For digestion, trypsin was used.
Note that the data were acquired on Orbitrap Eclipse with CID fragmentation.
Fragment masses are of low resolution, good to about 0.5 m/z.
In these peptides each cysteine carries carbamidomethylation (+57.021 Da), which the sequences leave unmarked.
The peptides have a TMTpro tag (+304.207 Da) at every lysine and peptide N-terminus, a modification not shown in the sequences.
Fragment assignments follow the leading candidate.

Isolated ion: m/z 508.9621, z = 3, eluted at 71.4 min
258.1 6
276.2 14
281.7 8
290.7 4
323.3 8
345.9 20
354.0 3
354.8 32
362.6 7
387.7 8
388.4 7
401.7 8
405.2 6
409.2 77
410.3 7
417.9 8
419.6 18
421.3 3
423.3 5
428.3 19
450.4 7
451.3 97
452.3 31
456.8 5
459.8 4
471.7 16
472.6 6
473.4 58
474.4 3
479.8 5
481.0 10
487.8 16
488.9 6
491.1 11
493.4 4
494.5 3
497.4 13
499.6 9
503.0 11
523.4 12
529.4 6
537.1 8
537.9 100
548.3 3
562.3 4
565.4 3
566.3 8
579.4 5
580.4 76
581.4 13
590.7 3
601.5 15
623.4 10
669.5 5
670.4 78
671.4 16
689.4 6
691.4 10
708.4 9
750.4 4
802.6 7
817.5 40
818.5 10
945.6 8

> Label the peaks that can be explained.
y1 451.3 | y2 580.4 | y3 708.4 | y3++ 354.8 | y4++ 428.3 | b2 523.4 | b3 670.4 | b4 817.5 | b4++ 409.2 | b5 945.6 | b5++ 473.4 | b6++ 537.9 | y2-H2O 562.3 | y3-NH3 691.4 | y6-H2O++ 566.3 | p-H2O+++ 503.0 | y1 M+1 452.3 | y2 M+1 581.4 | b3 M+1 671.4 | b4 M+1 818.5

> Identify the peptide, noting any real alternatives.
AFFFQEK, confident, 99%

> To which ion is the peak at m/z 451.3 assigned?
The m/z 451.3 peak is y1, meaning the last residue (K), charge 1+.

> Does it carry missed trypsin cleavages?
Missed cleavages: none.

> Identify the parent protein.
Pleckstrin homology domain-containing family A member 7 (PLEKHA7, Q6IQ23), residues 799 to 805.